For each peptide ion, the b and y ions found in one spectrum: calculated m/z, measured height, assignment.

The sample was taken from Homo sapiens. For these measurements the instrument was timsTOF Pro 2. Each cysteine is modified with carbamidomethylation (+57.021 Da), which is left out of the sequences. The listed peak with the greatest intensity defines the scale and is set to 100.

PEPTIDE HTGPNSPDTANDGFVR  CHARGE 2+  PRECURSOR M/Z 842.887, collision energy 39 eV
(239.114,100) [b2];
(478.277,20) [y4];
(594.263,48) [b6];
(707.347,34) [y6];
(879.432,37) [y8];
(994.459,14) [y9];
(1091.512,49) [y10];
(1207.497,10) [b12];
(1389.639,6) [y13]

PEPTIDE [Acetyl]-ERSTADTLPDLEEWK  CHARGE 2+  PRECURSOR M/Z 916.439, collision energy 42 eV
(516.241,33) [b4];
(591.277,67) [y4];
(803.353,82) [b7];
(819.388,59) [y6];
(916.437,100) [b8];
(916.441,69) [y7];
(1013.490,44) [b9];
(1316.637,54) [y11]

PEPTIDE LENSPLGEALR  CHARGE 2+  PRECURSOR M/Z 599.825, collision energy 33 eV
(243.134,79) [b2];
(357.177,48) [b3];
(444.209,67) [b4];
(488.283,85) [y4];
(545.304,61) [y5];
(658.388,53) [y6];
(755.441,79) [y7];
(840.410,52) [b8];
(842.473,100) [y8];
(956.516,61) [y9];
(1085.559,55) [y10]

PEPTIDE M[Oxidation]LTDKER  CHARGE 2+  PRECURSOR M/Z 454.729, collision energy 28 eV
(432.257,81) [y3];
(477.201,77) [b4];
(547.283,76) [y4];
(648.331,100) [y5];
(761.415,78) [y6]

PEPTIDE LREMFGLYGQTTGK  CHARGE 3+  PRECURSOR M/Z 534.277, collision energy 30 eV
(377.690,77) [y7 2+];
(406.230,45) [y4];
(530.276,25) [b4];
(534.288,94) [y5];
(591.310,100) [y6];
(734.365,49) [b6];
(754.373,42) [y7];
(847.449,90) [b7];
(1071.547,48) [y10]

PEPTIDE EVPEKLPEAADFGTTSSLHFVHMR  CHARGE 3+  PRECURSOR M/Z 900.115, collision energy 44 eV
(229.118,39) [b2];
(443.218,98) [y3];
(658.332,46) [y11 2+];
(689.355,37) [y5];
(692.343,49) [b13 2+];
(696.393,100) [b6];
(760.377,69) [y13 2+];
(817.891,41) [y14 2+];
(826.414,66) [y6];
(880.423,66) [b17 2+];
(993.525,68) [b9];
(1001.976,91) [y18 2+];
(1058.518,69) [y19 2+];
(1064.562,60) [b10];
(1113.562,53) [y9];
(1214.610,58) [y10];
(1235.613,96) [y22 2+];
(1315.658,58) [y11];
(1372.679,52) [y12]

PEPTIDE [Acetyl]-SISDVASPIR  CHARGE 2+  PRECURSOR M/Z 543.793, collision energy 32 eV
(472.288,49) [y4];
(544.261,98) [b5];
(642.393,51) [y6];
(799.383,75) [b8];
(912.467,100) [b9];
(957.536,53) [y9]